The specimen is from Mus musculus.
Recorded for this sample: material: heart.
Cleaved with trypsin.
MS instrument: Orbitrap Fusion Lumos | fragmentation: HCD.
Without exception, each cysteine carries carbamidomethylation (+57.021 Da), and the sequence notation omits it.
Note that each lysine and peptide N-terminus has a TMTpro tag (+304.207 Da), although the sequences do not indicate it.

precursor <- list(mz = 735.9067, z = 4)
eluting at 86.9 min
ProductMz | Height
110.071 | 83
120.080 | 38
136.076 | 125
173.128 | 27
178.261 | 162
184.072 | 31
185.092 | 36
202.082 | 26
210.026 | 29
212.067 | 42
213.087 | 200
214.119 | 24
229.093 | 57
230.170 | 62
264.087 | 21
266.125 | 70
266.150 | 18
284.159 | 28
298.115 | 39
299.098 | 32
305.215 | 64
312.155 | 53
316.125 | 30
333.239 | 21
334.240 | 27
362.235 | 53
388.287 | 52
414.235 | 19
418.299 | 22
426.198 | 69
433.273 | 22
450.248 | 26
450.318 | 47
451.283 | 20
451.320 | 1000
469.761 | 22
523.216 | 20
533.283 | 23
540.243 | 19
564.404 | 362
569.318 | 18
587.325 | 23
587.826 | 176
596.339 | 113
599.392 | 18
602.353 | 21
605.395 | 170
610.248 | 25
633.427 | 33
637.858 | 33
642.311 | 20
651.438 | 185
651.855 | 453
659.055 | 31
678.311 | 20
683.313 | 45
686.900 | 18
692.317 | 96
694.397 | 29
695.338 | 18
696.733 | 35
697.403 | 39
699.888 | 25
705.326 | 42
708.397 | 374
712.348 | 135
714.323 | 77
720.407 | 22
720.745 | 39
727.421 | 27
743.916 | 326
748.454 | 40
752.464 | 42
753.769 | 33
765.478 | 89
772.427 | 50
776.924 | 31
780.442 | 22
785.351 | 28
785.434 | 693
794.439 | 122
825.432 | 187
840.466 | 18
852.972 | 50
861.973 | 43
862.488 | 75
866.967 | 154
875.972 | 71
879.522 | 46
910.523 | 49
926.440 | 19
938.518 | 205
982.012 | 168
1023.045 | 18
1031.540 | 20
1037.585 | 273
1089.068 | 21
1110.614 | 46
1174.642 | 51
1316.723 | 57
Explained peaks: 451.320 y1 | 564.404 y2 | 651.438 y3 | 765.478 y4 | 879.522 y5 | 712.348 b3 | 825.432 b4 | 938.518 b5 | 1037.585 b6 | 1174.642 b7 | 587.826 b7^2 | 651.855 b8^2 | 708.397 b9^2 | 743.916 b10^2 | 794.439 b11^2 | 875.972 b12^2 | 982.012 b14^2 | 1031.540 b15^2 | 633.427 y3-H2O | 748.454 y4-NH3 | 862.488 y5-NH3 | 587.325 y8-NH3^2 | 699.888 b9-NH3^2 | 785.434 b11-H2O^2 | 866.967 b12-H2O^2 | 910.523 a5 | 184.072 internal-NS-H2O | 185.092 internal-PD-CO | 202.082 internal-NS | 213.087 internal-PD | 214.119 internal-VN | 229.093 internal-NN | 266.125 internal-HQ | 298.115 internal-NNS-H2O | 312.155 internal-PDV | 316.125 internal-NNS | 414.235 internal-QLAT | 426.198 internal-PDVN | 450.248 internal-HQLA | 540.243 internal-PDVNN | 110.071 imm H | 136.076 imm Y | 305.215 intact tag
Proposed peptide: EYDLIVHQLATYPDVNNSIK
ID confidence: 0.99
Also possible: none in contention
PTMs: only the fixed ones
Intensity explained: 74%
Cleavages seen: 16 of 19
Protein match: Vacuolar protein sorting-associated protein 26A (Vps26a, P40336)
Position in protein: 146-165
Taxon: Mus musculus
Precursor neutral mass: 2939.598 Da
Order taken from the database: E1-D3, P13-D14